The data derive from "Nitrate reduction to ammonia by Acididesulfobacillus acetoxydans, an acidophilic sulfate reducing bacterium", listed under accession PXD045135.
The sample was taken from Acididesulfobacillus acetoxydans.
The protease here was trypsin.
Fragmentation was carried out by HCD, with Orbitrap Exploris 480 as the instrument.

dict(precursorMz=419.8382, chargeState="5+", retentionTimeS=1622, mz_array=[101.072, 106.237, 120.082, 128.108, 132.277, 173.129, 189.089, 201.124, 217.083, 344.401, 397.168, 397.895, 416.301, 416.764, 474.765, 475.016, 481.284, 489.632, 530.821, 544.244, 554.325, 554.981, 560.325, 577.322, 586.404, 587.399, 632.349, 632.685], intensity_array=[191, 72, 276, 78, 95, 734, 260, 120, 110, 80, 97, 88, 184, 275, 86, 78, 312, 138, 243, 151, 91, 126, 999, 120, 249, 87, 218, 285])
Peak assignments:
- y7^2, 416.76
- y8^2 +E, 481.28
- y9^2 +V, 530.82
- y12^3 +RHL, 489.63
- y14^3 +PD, 560.33
- y16^3 +SE, 632.35
- b2 +TV, 201.12
- a2, 173.13
- SE-CO internal, 189.09
- SE internal, 217.08
- F immonium, 120.08
- y16^3 M+1, 632.69
Best hit: TVSEPDRHLVEFAGLLRR
Probability: 90%
Could also be: none in contention
Mods: none; Elemental formula: C92H151N29O27; Calculated mass: 2094.1334 Da; Cleavages seen: 6 of 17; Taxon: Acididesulfobacillus acetoxydans; Measured neutral mass: 2094.155 Da